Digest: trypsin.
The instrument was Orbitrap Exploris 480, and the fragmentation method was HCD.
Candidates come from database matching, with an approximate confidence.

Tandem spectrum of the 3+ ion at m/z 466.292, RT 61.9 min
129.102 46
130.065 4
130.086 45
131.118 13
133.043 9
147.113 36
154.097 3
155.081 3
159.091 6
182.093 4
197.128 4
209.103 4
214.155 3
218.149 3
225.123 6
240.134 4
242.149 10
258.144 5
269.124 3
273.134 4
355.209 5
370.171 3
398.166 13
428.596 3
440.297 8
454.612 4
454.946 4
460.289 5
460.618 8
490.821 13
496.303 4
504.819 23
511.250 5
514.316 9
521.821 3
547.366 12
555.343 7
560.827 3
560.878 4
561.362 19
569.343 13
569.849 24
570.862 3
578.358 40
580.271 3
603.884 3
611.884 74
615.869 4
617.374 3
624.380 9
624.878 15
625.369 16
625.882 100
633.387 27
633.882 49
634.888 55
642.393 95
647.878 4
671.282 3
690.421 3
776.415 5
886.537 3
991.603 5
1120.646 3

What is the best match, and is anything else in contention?
  IQIRLVRELEK (99%)

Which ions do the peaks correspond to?
147.113  y1
886.537  y7
521.821  y8²⁺
578.358  y9²⁺
642.393  y10²⁺
428.596  y10³⁺
242.149  b2
440.297  b7²⁺
504.819  b8²⁺
561.362  b9²⁺
625.882  b10²⁺
129.102  y1-H2O
130.086  y1-NH3
258.144  y2-H2O
569.849  y9-NH3²⁺
633.387  y10-H2O²⁺
633.882  y10-NH3²⁺
225.123  b2-NH3
991.603  b8-NH3
496.303  b8-NH3²⁺
617.374  b10-NH3²⁺
214.155  a2
460.289  precursor-H2O³⁺
460.618  precursor-NH3³⁺